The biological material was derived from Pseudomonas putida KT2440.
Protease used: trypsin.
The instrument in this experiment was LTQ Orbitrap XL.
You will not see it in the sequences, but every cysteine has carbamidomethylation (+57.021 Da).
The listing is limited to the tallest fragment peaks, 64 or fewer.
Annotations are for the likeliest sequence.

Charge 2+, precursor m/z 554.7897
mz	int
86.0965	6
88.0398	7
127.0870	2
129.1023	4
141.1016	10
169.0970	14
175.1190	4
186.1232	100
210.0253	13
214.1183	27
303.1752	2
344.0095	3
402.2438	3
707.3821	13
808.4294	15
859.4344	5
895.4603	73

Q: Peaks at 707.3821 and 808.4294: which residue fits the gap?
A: The match is threonine (T): gap 101.0473, residue mass 101.0477.

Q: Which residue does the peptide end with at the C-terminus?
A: It is arginine (R).

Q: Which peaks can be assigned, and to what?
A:
ion	m/z
y1	175.1190
y3	303.1752
y4	402.2438
y7	707.3821
y8	808.4294
y9	895.4603
b2	214.1183
a2	186.1232

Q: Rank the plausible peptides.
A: {"NVSTGTFVGAR": "99%"}

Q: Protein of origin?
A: Uncharacterized protein (PP_1795, Q88LY1), residues 195 to 205.

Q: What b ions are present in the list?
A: b2.